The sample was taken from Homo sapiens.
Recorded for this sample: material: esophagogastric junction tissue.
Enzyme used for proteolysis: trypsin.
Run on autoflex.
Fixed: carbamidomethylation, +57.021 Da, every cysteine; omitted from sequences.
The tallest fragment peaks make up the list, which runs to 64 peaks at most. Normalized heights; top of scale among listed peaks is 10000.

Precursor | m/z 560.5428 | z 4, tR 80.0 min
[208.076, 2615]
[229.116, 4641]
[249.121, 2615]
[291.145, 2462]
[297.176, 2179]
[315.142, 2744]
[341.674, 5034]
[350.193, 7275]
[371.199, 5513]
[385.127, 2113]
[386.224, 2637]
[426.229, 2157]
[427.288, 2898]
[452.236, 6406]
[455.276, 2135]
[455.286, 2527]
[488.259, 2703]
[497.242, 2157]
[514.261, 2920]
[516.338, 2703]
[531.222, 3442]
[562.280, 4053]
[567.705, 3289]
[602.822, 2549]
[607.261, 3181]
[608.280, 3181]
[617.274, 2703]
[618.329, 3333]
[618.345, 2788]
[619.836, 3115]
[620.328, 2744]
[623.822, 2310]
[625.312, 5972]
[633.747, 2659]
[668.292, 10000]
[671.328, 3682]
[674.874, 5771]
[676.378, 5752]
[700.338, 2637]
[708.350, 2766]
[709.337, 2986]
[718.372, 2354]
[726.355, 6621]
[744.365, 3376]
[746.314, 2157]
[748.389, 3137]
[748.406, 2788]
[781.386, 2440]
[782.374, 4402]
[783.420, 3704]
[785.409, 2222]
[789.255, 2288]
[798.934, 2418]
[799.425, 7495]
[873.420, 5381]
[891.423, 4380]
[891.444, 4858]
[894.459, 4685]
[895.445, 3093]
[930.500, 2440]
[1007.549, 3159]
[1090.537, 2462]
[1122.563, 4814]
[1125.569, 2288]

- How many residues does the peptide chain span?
  Length: 18 residues.

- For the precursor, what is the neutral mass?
  2238.142 Da, from (m/z − 1.00728) × 4.

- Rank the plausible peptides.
  EKAWQTFIIDLLLHCHSK
Reliability: almost certain
Also possible: none

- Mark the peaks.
  371.199: y3+, 385.127: internal CHS, 455.286: internal IIDL, 497.242: b4-H2O+, 618.329: y10++, 625.312: b5-H2O+, 668.292: y5+, 674.874: y11++, 726.355: b6-H2O+, 744.365: b6+, 748.406: y12++, 781.386: y6+, 798.934: y13++, 873.420: b7-H2O+, 891.444: b7+, 894.459: y7+, 1007.549: y8+, 1122.563: y9+